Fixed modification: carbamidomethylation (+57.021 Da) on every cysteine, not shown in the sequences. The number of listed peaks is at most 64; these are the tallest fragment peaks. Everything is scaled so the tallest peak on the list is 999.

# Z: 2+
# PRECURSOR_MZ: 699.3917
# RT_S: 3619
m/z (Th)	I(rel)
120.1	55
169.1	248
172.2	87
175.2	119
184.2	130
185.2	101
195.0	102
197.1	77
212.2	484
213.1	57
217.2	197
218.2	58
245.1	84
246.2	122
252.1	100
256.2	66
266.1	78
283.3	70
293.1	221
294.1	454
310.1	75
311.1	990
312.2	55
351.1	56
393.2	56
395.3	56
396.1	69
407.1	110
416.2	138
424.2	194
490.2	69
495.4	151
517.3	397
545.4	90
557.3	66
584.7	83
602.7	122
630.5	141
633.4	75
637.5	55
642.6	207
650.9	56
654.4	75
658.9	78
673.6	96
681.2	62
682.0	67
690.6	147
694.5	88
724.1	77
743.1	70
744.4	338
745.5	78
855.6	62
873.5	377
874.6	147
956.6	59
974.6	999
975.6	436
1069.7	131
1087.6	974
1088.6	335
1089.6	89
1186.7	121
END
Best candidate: NPVLTENITGLAR, confident, 99%
Modified residues: none
Calculated mass: 1396.7674 Da
Cleavages seen: 11 of 12
Measured neutral mass: 1396.769 Da
Assignments: y1 (175.2), a2 (184.2), b2-NH3 (195.0), b2 (212.2), y2 (246.2), a3 (283.3), b3-H2O (293.1), b3-NH3 (294.1), b3 (311.1), b4-NH3 (407.1), y4 (416.2), b4 (424.2), y5 (517.3), y6 (630.5), y12-H2O++ (633.4), b6-NH3 (637.5), y12++ (642.6), b6 (654.4), precursor-H2O++ (690.6), y7 (744.4), y7 13C (745.5), y8 (873.5), y8 13C (874.6), y9-H2O (956.6), y9 (974.6), y9 13C (975.6), y10-H2O (1069.7), y10 (1087.6), y10 13C (1088.6), y11 (1186.7)

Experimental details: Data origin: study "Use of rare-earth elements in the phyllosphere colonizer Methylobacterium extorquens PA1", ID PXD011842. Species: Methylorubrum extorquens PA1. Conditions of this sample: strain: PA1; material: bacterial cells. The sample was digested using trypsin. Run on Orbitrap Fusion, fragmented with HCD. Fragment tolerance: 0.5 m/z.